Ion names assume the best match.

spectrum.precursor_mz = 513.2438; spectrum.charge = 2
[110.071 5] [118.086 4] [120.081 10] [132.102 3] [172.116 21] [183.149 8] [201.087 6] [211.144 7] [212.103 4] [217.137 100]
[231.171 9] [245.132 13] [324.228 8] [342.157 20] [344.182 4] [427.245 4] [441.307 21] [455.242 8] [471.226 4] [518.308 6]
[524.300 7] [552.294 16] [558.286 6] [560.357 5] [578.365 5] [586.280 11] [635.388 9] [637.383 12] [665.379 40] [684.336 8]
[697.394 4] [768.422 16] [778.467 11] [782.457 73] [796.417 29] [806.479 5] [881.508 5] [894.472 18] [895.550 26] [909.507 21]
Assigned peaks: y1 = 118.09; b2 = 201.09; imm(F) = 120.08
Interpretation: AEAFFPNMV - 90%
Modified residues: none
Molecular formula: C48H68N10O13S
Precursor error: +4.1 ppm
Matched intensity: 4%
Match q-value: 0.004
Organism: Homo sapiens
Observed mass: 1024.473 Da
Residues the ladder does not order: A1-E2, A3-M8
Likely also present: MLFGHPLLV (2+), giving y2 = 231.17; b2 = 245.13; y4 = 441.31; y5 = 578.37; b5 = 586.28; y6 = 635.39; y7 = 782.46; b7 = 796.42; b8 = 909.51

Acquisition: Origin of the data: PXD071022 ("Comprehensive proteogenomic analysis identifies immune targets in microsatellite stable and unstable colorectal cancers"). Origin (species): Homo sapiens. Digestion enzyme: none used. Measurements were performed with Orbitrap Ascend as the instrument.